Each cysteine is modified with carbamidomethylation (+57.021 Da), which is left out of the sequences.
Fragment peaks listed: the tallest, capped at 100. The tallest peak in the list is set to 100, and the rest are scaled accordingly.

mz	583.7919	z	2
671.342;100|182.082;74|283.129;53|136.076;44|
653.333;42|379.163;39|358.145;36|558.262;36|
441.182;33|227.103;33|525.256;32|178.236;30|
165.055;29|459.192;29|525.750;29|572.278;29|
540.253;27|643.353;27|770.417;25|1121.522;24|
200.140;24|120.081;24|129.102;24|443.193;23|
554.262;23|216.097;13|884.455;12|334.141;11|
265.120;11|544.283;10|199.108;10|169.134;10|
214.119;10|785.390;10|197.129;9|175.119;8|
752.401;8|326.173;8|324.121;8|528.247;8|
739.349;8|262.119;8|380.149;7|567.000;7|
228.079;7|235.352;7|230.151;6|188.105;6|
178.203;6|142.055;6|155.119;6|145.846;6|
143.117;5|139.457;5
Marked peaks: 182.082: y(1), 283.129: y(2), 197.129: b(2), 326.173: b(3), 558.262: b(5), 671.342: b(6), 770.417: b(7), 884.455: b(8), 265.120: y(2)-H2O, 379.163: y(3)-H2O, 380.149: y(3)-NH3, 540.253: b(5)-H2O, 653.333: b(6)-H2O, 752.401: b(7)-H2O, 169.134: a(2), 643.353: a(6), 188.105: NT-CO internal, 199.108: PE-CO internal, 214.119: VN internal, 216.097: NT internal, 227.103: PE internal, 358.145: PEM internal, 459.192: PEMT internal, 572.278: PEMTI internal, 136.076: immonium Y
Hits:
#1 VPEMTIVNTY (confident)
Monoisotopic mass: 1165.5689 Da
Precursor mass error: +0.3 ppm
Backbone bonds with an ion: 7 of 9
Protein match: Uncharacterized protein LOC113498760 (LOC113505298, A0A7E5WTX1)
Location: 61-70
Protein's organism: Trichoplusia ni

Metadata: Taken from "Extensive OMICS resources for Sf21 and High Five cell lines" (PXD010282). Species in the dataset: Spodoptera frugiperda and Trichoplusia ni. Conditions of this sample: strain: High Five; material: cells; extract: tryptic peptides, high pH reversed-phase prefractionated; method: MaxQuant Andromeda peak list, HCD FTMS. The digestion used trypsin. Charge deconvolution was applied to those fragments whose charge was readable.